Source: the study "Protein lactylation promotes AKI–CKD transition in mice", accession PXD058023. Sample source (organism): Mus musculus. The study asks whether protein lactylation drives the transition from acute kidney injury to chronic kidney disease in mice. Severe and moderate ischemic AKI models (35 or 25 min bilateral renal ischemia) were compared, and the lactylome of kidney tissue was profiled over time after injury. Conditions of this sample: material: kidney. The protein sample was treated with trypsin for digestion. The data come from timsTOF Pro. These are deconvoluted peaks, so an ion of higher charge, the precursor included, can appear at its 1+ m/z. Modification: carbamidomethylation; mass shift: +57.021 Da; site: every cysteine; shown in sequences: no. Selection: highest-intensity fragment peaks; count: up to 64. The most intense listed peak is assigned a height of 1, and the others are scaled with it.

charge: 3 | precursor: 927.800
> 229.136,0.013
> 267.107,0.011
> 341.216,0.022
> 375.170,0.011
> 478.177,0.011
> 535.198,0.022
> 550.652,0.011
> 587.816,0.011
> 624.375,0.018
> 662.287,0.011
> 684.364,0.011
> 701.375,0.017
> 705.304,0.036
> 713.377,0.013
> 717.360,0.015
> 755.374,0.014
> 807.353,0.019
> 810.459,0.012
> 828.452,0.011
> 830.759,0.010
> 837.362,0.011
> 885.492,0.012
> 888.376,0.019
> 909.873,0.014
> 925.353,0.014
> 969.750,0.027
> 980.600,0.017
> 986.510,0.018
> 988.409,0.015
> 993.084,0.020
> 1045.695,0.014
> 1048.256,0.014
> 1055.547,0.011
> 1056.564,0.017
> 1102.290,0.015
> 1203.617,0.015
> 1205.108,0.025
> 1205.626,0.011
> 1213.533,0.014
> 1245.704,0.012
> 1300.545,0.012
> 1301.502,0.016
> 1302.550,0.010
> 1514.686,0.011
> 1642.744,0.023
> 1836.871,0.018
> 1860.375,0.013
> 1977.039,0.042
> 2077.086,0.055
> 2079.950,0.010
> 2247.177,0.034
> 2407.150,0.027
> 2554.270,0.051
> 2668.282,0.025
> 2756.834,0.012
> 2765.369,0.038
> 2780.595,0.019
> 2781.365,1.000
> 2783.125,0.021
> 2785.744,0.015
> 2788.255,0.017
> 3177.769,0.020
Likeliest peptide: INM(+15.99)CGLTTK(+86.04)NLDYVATSIHEAVTK [35%]
Measured neutral mass: 2780.378 Da
Fragment ions:
* 2781.37 = parent
* 2077.09 = y(18)
* 705.30 = b(6)
* 2247.18 = y(20)
* 2668.28 = y(23)
* 535.20 = b(4)
* 1056.56 = y(10)
* 717.36 = y(13)^2
* 684.36 = y(6)
* 375.17 = b(3)